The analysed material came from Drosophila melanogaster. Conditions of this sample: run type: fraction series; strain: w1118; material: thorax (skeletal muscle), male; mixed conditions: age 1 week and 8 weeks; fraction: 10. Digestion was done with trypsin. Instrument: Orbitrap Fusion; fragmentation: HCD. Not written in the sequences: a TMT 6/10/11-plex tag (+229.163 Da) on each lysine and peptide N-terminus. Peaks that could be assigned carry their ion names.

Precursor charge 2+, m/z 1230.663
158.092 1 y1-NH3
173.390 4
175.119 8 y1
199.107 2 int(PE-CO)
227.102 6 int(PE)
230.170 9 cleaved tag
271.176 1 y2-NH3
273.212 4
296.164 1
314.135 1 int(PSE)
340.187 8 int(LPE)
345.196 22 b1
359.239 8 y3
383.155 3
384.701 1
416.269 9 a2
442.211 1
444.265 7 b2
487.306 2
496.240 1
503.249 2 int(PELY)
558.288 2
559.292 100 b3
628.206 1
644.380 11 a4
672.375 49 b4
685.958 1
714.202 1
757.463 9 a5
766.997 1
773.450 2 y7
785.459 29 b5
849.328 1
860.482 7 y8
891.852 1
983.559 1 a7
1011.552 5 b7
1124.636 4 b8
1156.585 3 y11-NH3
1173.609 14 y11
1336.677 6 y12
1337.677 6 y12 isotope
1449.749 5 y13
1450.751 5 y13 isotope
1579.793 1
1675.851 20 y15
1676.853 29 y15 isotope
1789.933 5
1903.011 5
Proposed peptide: DVDLLPELYPSESIATEALR (confidence 99%)
PTMs: only the fixed ones
Molecular formula: C107[13C]4H179N24[15N]O37
Calculated monoisotopic mass: 2459.2998 Da
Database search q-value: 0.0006
Measured neutral mass: 2459.311 Da